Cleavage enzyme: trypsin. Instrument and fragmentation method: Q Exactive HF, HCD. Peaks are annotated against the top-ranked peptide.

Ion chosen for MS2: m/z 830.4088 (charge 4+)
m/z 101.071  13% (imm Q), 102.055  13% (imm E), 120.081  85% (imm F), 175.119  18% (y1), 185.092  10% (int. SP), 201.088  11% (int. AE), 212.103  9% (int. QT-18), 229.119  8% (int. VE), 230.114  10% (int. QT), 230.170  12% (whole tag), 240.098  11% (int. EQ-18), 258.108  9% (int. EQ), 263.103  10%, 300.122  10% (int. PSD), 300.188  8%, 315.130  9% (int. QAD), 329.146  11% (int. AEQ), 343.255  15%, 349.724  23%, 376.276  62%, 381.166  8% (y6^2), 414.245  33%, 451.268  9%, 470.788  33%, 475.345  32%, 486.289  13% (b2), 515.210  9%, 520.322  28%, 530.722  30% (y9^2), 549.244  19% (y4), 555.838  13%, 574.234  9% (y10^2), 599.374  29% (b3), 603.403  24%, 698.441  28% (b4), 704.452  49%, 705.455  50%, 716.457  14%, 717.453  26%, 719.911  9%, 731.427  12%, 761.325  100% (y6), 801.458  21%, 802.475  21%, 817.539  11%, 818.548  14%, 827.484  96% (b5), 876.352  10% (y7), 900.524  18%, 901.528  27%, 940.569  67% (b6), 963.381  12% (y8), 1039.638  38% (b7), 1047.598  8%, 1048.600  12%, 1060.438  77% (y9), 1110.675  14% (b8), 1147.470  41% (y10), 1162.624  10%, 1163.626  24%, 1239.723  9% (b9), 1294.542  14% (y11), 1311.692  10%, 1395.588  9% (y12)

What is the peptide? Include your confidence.
1) [TMT6plex]-QQLVELVAEQADLEQTFSPSDPDC[Carbamidomethyl]VDR	very strong
Apparently also in the isolation window: [TMT6plex]-LLSEEVFDFSSGQITQVK[TMT6plex] (3+), giving y1 376.276, y2 475.345, y3 603.403, y4 704.452, b5 801.458, y5 817.539, b6 900.524, b7 1047.598, b8 1162.624